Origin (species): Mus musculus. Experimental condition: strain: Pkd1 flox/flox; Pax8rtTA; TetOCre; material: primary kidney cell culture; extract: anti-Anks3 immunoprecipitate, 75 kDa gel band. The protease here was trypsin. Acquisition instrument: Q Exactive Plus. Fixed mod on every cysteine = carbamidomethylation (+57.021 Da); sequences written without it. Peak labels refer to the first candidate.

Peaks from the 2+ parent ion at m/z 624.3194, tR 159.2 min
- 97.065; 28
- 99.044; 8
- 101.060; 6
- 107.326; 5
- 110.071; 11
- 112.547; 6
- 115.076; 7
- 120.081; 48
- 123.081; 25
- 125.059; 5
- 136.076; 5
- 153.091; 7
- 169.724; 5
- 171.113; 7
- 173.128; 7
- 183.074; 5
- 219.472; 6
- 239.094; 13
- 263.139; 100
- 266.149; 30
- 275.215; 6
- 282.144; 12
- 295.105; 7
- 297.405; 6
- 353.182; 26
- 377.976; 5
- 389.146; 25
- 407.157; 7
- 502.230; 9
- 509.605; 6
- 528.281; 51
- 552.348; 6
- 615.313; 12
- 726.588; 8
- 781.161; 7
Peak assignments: 263.139: y2 +PF; 528.281: y5 +PPA; 615.313: y6 +S; 407.157: b4; 389.146: b4-H2O; 502.230: b5-H2O; 266.149: internal-PPA; 282.144: internal-SPP; 353.182: internal-SPPA; 120.081: imm(F)
Peptide call: DGFSLISPPAPF
Confidence: probable
Other candidates: none close
PTMs: none; Intensity explained: 61%; Protein's organism: Mus musculus; Neutral mass: 1246.624 Da; Termini: one end was not made by the enzyme